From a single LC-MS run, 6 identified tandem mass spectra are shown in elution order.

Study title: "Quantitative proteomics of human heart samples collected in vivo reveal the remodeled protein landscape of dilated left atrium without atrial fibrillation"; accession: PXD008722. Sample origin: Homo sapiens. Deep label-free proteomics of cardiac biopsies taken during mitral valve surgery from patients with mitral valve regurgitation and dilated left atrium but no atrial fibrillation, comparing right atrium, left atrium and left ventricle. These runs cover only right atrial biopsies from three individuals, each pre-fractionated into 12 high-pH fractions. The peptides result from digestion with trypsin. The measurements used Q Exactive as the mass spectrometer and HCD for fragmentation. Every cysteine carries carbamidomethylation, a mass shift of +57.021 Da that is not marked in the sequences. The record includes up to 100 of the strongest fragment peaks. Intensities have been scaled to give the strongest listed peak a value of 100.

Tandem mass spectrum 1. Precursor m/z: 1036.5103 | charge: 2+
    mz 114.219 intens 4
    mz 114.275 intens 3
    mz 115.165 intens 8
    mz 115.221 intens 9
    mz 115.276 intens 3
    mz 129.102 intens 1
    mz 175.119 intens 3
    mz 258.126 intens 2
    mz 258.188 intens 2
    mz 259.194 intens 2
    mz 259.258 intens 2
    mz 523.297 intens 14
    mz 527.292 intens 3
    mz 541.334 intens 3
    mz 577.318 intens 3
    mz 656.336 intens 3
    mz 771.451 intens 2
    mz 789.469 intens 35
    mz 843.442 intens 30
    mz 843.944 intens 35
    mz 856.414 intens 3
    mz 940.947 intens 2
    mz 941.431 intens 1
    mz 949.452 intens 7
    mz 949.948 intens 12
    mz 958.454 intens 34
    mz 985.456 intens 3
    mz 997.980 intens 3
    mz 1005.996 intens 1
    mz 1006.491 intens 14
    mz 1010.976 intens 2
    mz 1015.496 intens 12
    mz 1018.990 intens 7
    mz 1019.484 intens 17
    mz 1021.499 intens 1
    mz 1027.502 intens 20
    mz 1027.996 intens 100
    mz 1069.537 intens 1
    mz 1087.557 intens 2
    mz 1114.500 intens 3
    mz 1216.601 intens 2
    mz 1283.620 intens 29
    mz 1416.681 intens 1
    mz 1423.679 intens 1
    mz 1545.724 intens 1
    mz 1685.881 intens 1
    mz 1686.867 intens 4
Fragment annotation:
1027.996 → p-NH3++
958.454 → y16++
1027.502 → p-H2O++
949.948 → y16-NH3++
949.452 → b16++
175.119 → y1
985.456 → b8
1114.500 → b9
856.414 → b7
656.336 → b5
527.292 → b4
1087.557 → y9
1216.601 → y10
940.947 → b16-NH3++
1545.724 → y13
1416.681 → y12
Candidate: RQLEEAEEESQRINANR (confidence 90%)
Calculated mass: 2071.0043 Da | Neutral mass: 2071.006 Da

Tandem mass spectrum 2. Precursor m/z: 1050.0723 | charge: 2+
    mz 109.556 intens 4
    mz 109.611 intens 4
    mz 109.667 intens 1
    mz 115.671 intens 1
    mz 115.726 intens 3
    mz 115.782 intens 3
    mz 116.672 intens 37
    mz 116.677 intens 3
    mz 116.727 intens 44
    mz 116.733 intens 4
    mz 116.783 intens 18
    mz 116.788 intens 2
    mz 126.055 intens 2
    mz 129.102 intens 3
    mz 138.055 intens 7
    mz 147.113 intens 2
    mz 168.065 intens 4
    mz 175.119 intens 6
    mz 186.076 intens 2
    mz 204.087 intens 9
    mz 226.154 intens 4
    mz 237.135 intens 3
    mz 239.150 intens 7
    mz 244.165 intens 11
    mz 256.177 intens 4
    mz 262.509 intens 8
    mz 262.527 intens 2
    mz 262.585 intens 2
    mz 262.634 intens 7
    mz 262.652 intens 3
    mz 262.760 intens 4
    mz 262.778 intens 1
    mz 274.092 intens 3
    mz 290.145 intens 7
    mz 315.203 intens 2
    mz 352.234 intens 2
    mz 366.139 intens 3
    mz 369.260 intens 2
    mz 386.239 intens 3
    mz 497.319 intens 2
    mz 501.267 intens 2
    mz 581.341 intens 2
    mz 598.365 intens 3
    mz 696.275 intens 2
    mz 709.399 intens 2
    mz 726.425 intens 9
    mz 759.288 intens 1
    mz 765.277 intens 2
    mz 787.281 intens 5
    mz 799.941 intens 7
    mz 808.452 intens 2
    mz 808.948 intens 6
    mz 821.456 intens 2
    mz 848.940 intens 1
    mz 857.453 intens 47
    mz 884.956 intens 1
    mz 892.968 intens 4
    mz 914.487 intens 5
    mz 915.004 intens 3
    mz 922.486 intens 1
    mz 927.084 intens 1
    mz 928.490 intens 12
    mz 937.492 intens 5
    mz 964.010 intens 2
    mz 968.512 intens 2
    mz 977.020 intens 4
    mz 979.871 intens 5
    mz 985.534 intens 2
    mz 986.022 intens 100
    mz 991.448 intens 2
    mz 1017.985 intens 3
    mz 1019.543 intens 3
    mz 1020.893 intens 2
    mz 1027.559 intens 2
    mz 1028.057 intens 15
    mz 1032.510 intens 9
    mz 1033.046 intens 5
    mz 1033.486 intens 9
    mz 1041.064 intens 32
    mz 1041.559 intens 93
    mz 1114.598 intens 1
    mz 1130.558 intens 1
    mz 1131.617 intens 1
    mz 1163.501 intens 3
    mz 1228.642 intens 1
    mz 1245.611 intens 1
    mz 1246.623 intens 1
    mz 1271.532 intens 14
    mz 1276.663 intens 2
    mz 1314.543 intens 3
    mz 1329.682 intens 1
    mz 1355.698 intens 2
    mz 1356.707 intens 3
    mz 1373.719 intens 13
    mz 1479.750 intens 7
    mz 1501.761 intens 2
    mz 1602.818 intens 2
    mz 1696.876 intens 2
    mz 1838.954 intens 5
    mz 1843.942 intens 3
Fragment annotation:
1041.559 → p-NH3++
857.453 → b15++
1041.064 → p-H2O++
1373.719 → y13
928.490 → b17++
244.165 → y2
726.425 → b6
799.941 → b14++
239.150 → b2-NH3
1838.954 → b17-NH3
892.968 → b16++
977.020 → b18++
226.154 → y2-H2O
256.177 → b2
129.102 → y1-H2O
386.239 → y4
1356.707 → y13-H2O M+1
598.365 → b5
315.203 → y3
501.267 → y5
1602.818 → y15
968.512 → y9-NH3
1276.663 → y12
1696.876 → b15-NH3
369.260 → b3
1355.698 → y13-H2O
352.234 → b3-NH3
985.534 → y9
1501.761 → y14
147.113 → y1
709.399 → b6-NH3
497.319 → b4
581.341 → b5-NH3
848.940 → b15-NH3++
1329.682 → b12
1228.642 → b11
922.486 → y17++
1114.598 → b10
Candidate: VRIQTQPGYANTLRDAAPK (confidence 99%)
Calculated mass: 2098.1283 Da | Neutral mass: 2098.130 Da

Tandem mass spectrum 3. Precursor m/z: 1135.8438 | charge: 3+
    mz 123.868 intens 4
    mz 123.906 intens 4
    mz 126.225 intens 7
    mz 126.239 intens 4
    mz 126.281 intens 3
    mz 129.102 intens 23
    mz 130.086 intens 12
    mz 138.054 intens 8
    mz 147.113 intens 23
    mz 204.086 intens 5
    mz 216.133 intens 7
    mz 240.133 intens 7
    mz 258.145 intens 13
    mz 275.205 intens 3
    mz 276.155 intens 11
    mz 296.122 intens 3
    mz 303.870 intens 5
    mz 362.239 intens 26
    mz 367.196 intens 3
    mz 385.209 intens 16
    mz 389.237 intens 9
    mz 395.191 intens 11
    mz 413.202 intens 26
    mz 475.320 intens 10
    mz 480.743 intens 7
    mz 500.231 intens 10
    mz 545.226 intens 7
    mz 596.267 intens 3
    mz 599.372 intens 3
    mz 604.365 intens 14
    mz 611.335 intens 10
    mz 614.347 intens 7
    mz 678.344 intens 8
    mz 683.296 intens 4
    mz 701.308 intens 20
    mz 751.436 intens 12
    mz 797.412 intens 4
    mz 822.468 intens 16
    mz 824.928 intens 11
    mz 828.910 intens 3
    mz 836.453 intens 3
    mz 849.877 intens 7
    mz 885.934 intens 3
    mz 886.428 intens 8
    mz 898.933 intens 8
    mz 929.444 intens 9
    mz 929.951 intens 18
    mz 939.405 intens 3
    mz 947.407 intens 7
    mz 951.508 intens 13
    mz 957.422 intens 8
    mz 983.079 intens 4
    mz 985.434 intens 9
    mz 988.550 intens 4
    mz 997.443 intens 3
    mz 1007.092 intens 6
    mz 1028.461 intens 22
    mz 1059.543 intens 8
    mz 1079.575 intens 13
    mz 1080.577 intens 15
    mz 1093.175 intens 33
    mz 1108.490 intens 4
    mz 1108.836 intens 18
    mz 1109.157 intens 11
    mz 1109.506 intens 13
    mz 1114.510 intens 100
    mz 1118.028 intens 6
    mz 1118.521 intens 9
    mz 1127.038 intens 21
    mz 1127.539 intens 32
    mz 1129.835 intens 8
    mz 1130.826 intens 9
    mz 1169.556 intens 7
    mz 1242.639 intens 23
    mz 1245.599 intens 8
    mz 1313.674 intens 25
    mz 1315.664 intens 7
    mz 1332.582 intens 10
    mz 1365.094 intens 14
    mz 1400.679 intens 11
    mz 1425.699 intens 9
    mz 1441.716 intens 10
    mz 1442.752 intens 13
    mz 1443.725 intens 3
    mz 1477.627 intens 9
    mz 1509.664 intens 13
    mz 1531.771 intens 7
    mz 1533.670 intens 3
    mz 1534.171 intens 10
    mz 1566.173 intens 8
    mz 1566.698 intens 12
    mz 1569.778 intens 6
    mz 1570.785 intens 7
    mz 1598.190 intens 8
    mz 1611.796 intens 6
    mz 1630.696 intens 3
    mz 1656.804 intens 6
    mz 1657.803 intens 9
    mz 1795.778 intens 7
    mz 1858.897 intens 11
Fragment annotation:
129.102 → y1-H2O
147.113 → y1
258.145 → y2-H2O
130.086 → y1-NH3
276.155 → y2
611.335 → b5
389.237 → y3
1245.599 → b10
1129.835 → p-H2O+++
678.344 → y6
1059.543 → b8
947.407 → b16++
480.743 → b7++
614.347 → y6-CH4SO
849.877 → y15++
797.412 → b6
Candidate: RAFVHWYVGEGM(+15.99)EEGEFSEAREDM(+15.99)AALEK (confidence 90%)
Calculated mass: 3404.5078 Da | Neutral mass: 3404.510 Da

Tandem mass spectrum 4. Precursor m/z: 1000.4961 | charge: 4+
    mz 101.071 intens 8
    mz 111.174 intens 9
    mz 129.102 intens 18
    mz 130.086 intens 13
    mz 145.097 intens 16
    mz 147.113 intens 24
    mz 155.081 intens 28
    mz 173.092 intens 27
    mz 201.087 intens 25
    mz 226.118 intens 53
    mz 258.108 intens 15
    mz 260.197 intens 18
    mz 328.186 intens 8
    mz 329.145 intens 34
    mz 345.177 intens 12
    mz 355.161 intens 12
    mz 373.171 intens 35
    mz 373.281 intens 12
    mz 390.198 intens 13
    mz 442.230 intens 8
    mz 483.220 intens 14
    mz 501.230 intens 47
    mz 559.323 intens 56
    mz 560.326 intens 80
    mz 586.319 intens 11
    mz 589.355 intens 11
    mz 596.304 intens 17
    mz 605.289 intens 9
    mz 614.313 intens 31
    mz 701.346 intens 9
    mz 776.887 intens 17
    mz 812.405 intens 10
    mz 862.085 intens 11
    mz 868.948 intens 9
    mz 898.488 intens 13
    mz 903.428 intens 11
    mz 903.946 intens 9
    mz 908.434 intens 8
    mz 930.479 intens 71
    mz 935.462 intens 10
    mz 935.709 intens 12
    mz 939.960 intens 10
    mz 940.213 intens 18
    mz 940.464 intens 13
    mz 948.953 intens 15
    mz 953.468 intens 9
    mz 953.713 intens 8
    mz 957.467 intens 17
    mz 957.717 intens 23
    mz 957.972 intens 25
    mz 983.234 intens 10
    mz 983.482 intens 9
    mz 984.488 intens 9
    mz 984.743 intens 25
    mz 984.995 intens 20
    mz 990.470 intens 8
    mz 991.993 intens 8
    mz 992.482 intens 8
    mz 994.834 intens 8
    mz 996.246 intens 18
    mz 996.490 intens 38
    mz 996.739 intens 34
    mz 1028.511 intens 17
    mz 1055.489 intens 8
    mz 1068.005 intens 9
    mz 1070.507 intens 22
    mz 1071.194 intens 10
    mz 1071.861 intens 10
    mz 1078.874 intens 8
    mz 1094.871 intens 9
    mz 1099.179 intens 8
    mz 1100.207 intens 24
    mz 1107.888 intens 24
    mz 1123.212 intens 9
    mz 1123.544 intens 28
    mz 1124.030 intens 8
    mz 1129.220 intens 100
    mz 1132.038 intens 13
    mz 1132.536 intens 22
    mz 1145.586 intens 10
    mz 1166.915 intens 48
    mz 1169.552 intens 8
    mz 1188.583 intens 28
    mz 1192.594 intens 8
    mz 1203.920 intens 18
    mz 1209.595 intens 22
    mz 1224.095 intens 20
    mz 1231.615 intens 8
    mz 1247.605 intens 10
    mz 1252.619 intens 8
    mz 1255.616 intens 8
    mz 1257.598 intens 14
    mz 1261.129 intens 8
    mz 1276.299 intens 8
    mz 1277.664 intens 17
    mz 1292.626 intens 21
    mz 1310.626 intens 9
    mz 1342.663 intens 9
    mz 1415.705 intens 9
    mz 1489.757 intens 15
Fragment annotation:
1129.220 → y30+++
930.479 → y16++
226.118 → b3-H2O
1166.915 → y31+++
501.230 → b5
996.490 → p-NH3++++ M+1
373.171 → b4
996.739 → p-NH3++++ M+2
329.145 → internal AEQ
614.313 → b6
1188.583 → y20++
155.081 → b2-H2O
173.092 → b2
957.972 → y34++++ M+2
201.087 → internal AE
984.743 → p-CH4SO++++ M+1
147.113 → y1
1100.207 → y29+++
957.717 → y34++++ M+1
1070.507 → b20++
1209.595 → y32+++
1132.536 → y19++ M+1
1292.626 → y22++
984.995 → p-CH4SO++++ M+2
1224.095 → y21++
260.197 → y2
129.102 → y1-H2O
996.246 → p-NH3++++
1028.511 → y27+++
596.304 → b6-H2O
1277.664 → y11
957.467 → y34++++
776.887 → b15++
145.097 → a2
258.108 → internal EQ
1489.757 → y13
483.220 → b5-H2O
1132.038 → y19++
130.086 → y1-NH3
373.281 → y3
355.161 → b4-H2O
345.177 → a4
586.319 → a6
589.355 → y5
862.085 → y22+++
1071.194 → y28+++
812.405 → b16++
1068.005 → y18++
1415.705 → b14
984.488 → p-CH4SO++++
868.948 → b17++
701.346 → b7
994.834 → y26+++
1276.299 → y34+++
1255.616 → b23++
101.071 → imm(Q)
1252.619 → y33+++
442.230 → internal AEQI
Candidate: ATAEQISSQTGNKVHAIQCDVRDPDM(+15.99)VQNTVSELIK (confidence 99%)
Calculated mass: 3997.9473 Da | Neutral mass: 3997.955 Da

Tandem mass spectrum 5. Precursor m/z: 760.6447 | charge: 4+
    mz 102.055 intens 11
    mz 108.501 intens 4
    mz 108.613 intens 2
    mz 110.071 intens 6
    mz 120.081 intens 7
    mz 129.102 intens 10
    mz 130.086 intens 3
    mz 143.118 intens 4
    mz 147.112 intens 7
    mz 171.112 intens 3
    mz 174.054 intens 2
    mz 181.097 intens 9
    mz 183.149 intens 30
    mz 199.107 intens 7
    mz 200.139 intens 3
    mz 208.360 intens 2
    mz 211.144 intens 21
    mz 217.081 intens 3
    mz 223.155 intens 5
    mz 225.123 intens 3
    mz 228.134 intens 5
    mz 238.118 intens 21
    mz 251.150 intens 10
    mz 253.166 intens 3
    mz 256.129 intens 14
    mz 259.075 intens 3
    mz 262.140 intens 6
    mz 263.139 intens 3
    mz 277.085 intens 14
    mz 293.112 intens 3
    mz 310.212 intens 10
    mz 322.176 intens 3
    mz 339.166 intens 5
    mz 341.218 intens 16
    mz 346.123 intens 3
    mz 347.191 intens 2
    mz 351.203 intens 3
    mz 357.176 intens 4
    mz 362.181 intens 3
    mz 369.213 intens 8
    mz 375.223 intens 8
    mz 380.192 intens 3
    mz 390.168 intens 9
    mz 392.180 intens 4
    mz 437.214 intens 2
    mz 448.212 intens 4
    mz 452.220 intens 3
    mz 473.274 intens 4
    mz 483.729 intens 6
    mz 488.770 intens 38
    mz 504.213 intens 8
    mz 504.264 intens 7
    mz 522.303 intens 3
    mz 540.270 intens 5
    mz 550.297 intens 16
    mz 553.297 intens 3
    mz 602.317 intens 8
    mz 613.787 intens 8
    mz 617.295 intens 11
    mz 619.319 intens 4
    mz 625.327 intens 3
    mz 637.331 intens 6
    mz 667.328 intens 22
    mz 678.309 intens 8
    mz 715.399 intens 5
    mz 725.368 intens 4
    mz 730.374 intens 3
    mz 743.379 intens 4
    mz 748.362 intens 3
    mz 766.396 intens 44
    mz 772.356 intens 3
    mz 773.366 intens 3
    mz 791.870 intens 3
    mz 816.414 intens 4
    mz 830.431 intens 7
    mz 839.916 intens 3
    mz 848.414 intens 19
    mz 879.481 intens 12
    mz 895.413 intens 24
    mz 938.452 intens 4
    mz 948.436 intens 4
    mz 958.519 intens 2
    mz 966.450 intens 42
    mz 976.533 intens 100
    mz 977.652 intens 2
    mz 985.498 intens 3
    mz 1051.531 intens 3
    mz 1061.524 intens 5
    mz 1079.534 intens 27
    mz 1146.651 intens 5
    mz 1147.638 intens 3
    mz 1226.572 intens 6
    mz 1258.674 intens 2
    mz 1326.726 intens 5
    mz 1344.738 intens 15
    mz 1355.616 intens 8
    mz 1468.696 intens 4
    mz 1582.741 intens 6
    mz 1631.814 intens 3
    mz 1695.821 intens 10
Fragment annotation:
976.533 → y8
766.396 → y6
966.450 → b9
488.770 → y8++
183.149 → internal LP-CO
1079.534 → b10
895.413 → b8
667.328 → y5
211.144 → internal LP
238.118 → internal PTG-H2O
848.414 → b15++
341.218 → internal LNL
550.297 → b5
1344.738 → y12
256.129 → internal PTG
277.085 → internal M(+15.99)E
879.481 → y7
102.055 → imm(E)
129.102 → y1-H2O
251.150 → b2
1695.821 → b15
310.212 → internal PIV
181.097 → internal PT-H2O
390.168 → internal IM(+15.99)E
375.223 → y3
369.213 → internal LPTG
602.317 → internal PIVYE
1355.616 → b12
678.309 → b12++
504.213 → internal M(+15.99)ELN
613.787 → b11++
199.107 → internal PT
504.264 → y4
147.112 → y1
483.729 → b9++
637.331 → b6
262.140 → y2
110.071 → imm(H)
1582.741 → b14
1226.572 → b11
715.399 → internal PIVYEL
1326.726 → y12-H2O
540.270 → b10++
228.134 → internal LN
223.155 → a2
1061.524 → b10-H2O
339.166 → internal ELN-H2O
619.319 → b6-H2O
392.180 → internal VYE
938.452 → b17-H2O++
448.212 → b8++
948.436 → b9-H2O
1468.696 → b13
357.176 → internal ELN
473.274 → internal PIVY
143.118 → internal GL-CO
171.112 → internal GL
293.112 → internal YE
200.139 → internal LN-CO
362.181 → b3-H2O
380.192 → b3
263.139 → internal VY
1631.814 → b15-CH4SO
130.086 → y1-NH3
748.362 → b7-H2O
791.870 → b14++
259.075 → internal M(+15.99)E-H2O
346.123 → internal SEE
522.303 → a5
217.081 → internal SE
437.214 → b4
958.519 → y8-H2O
Candidate: HLEGLSEEAIM(+15.99)ELNLPTGIPIVYELDK (confidence 99%)
Calculated mass: 3038.5522 Da | Neutral mass: 3038.550 Da

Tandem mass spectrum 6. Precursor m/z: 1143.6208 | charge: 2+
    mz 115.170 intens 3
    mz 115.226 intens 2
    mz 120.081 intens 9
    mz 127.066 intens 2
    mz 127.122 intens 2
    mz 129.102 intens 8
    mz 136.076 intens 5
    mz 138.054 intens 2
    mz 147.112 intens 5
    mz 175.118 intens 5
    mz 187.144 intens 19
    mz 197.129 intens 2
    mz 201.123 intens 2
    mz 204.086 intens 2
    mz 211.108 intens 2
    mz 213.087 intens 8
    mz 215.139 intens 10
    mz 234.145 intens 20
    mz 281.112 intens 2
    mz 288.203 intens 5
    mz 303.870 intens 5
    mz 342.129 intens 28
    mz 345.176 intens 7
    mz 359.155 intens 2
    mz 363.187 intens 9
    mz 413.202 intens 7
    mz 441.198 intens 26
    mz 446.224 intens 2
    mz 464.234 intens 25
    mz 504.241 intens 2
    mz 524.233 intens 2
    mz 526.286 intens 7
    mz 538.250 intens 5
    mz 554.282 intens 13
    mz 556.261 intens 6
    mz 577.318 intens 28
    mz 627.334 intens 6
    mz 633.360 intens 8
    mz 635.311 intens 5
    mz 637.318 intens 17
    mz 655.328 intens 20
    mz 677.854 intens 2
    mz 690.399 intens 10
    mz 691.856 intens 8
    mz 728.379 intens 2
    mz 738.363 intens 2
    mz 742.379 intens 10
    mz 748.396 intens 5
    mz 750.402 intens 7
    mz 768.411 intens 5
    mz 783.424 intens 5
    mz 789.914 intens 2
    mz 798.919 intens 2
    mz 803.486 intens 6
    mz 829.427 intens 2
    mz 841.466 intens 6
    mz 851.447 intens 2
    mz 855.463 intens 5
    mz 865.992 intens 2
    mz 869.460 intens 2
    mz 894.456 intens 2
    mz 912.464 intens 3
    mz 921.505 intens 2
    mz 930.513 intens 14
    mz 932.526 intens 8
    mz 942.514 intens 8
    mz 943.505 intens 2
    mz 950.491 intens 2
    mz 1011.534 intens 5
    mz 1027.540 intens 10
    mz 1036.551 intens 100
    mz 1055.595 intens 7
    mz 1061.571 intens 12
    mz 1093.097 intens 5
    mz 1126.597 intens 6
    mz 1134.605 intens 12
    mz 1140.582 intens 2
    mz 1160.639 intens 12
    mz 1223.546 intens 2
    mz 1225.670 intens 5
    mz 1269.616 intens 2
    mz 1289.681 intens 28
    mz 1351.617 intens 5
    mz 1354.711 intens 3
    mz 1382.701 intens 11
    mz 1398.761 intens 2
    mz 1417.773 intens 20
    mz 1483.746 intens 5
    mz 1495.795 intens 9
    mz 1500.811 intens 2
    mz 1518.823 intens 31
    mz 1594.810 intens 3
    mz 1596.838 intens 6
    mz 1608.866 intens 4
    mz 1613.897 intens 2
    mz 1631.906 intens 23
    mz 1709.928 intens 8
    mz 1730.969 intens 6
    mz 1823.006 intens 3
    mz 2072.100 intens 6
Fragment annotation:
1036.551 → y18++
1518.823 → y13
1289.681 → y11
577.318 → y5
342.129 → internal PDE
441.198 → internal PDEV
464.234 → y4
1631.906 → y14
1417.773 → y12
234.145 → y2
655.328 → b6
187.144 → a2
637.318 → b6-H2O
930.513 → y16++
554.282 → internal PDEVL
1061.571 → y9
1134.605 → p-H2O++
1160.639 → y10
690.399 → y6
1027.540 → y18-H2O++
215.139 → b2
742.379 → b13++
363.187 → y3
129.102 → y1-H2O
1709.928 → b15
213.087 → internal PD
932.526 → y8
750.402 → b7-H2O
345.176 → y3-H2O
2072.100 → y18
556.261 → b5
803.486 → y7
627.334 → a6
1596.838 → b14
1730.969 → y15
841.466 → a8
1126.597 → b10
1483.746 → b13
1225.670 → b11
1093.097 → y19++
538.250 → b5-H2O
768.411 → b7
147.112 → y1
855.463 → b15++
1354.711 → b12
1823.006 → b16
1500.811 → y13-H2O
869.460 → b8
851.447 → b8-H2O
789.914 → b14-H2O++
865.992 → y15++
921.505 → y16-H2O++
1613.897 → y14-H2O
798.919 → b14++
446.224 → y4-H2O
677.854 → b12++
197.129 → b2-H2O
Candidate: TLPDEVLTKEVEELILTESK (confidence 99%)
Calculated mass: 2285.2254 Da | Neutral mass: 2285.227 Da